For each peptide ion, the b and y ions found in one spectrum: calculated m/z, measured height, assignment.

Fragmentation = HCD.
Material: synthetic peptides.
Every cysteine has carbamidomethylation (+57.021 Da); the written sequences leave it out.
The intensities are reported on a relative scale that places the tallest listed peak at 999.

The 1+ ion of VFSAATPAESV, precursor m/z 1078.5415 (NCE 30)
118.086 / 20 (y1+)
205.118 / 40 (y2+)
247.144 / 60 (b2+)
334.161 / 80 (y3+)
405.213 / 30 (b4+)
476.250 / 60 (b5+)
502.251 / 999 (y5+)
577.298 / 70 (b6+)
603.298 / 190 (y6+)

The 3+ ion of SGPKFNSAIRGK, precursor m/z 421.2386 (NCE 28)
145.061 / 270 (b2+)
147.113 / 30 (y1+)
204.134 / 30 (y2+)
237.163 / 70 (y4++)
242.114 / 20 (b3+)
272.682 / 100 (y5++)
316.164 / 50 (b6++)
316.198 / 150 (y6++)
359.680 / 80 (b7++)
360.235 / 190 (y3+)
370.208 / 70 (b4+)
373.219 / 470 (y7++)
446.754 / 110 (y8++)
473.319 / 999 (y4+)
510.801 / 210 (y9++)
517.277 / 150 (b5+)
529.791 / 40 (b10++)
544.357 / 490 (y5+)
558.301 / 70 (b11++)
559.327 / 559 (y10++)
587.838 / 300 (y11++)
631.320 / 180 (b6+)
631.389 / 170 (y6+)
718.352 / 190 (b7+)
745.432 / 80 (y7+)
789.389 / 40 (b8+)
892.500 / 130 (y8+)
1020.595 / 10 (y9+)

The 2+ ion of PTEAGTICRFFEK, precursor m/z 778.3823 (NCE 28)
147.113 / 400 (y1+)
199.108 / 480 (b2+)
276.155 / 340 (y2+)
328.150 / 410 (b3+)
399.187 / 430 (b4+)
423.224 / 200 (y3+)
557.257 / 80 (b6+)
567.274 / 70 (b10++)
614.811 / 230 (y10++)
640.808 / 100 (b11++)
679.332 / 689 (y11++)
705.330 / 909 (b12++)
726.393 / 70 (y5+)
729.856 / 999 (y12++)
886.424 / 420 (y6+)
986.472 / 100 (b9+)
999.508 / 370 (y7+)
1100.556 / 350 (y8+)
1133.541 / 180 (b10+)
1157.577 / 849 (y9+)
1228.614 / 649 (y10+)
1280.609 / 350 (b11+)
1357.657 / 509 (y11+)
1409.652 / 370 (b12+)
1458.705 / 190 (y12+)

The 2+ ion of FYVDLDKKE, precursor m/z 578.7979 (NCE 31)
148.060 / 70 (y1+)
276.155 / 150 (y2+)
311.139 / 949 (b2+)
316.684 / 10 (y5++)
374.198 / 20 (y6++)
404.250 / 300 (y3+)
410.207 / 60 (b3+)
423.732 / 190 (y7++)
505.271 / 280 (b8++)
519.277 / 130 (y4+)
525.234 / 60 (b4+)
632.361 / 200 (y5+)
638.318 / 20 (b5+)
747.388 / 549 (y6+)
846.457 / 999 (y7+)
881.440 / 10 (b7+)
1009.535 / 200 (b8+)

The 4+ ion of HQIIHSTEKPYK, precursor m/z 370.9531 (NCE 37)
147.113 / 619 (y1+)
204.118 / 290 (y3++)
222.127 / 60 (y5+++)
266.125 / 999 (b2+)
310.176 / 869 (y2+)
315.180 / 430 (b5++)
358.696 / 160 (b6++)
379.209 / 949 (b3+)
383.211 / 20 (y6++)
391.212 / 110 (b10+++)
407.229 / 589 (y3+)
409.219 / 30 (b7++)
492.293 / 749 (b4+)
495.256 / 20 (y8++)
535.324 / 100 (y4+)
629.352 / 80 (b5+)
664.366 / 60 (y5+)
765.414 / 30 (y6+)
852.446 / 40 (y7+)